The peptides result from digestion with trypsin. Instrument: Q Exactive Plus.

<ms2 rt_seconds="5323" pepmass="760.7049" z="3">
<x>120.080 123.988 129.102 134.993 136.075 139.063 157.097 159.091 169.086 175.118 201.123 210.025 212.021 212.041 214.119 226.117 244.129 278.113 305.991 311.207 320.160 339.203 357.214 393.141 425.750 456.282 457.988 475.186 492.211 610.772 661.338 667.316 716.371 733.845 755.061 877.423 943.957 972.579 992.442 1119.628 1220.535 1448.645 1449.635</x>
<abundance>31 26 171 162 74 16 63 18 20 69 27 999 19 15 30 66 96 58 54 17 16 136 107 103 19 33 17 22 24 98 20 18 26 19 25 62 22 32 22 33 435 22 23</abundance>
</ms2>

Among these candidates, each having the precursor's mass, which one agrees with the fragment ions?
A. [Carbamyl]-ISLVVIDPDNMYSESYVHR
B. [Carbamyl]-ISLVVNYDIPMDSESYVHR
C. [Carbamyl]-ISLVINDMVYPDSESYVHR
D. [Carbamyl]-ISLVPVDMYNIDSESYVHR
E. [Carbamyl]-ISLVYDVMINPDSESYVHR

Choose B, [Carbamyl]-ISLVVNYDIPMDSESYVHR.

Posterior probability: 85%
Annotated peaks: y1 (175.118) | y5 (661.338) | y7 (877.423) | y8 (992.442) | y10 (1220.535) | y10(2+) (610.772) | y11(2+) (667.316) | y12 (1448.645) | b1 (157.097) | b2 (244.129) | b3 (357.214) | b4 (456.282) | b2-H2O (226.117) | b3-H2O (339.203) | a1 (129.102) | int. SL (201.123) | int. VN (214.119) | int. NY (278.113) | int. NYD (393.141) | int. VNYD (492.211) | immonium Y (136.075)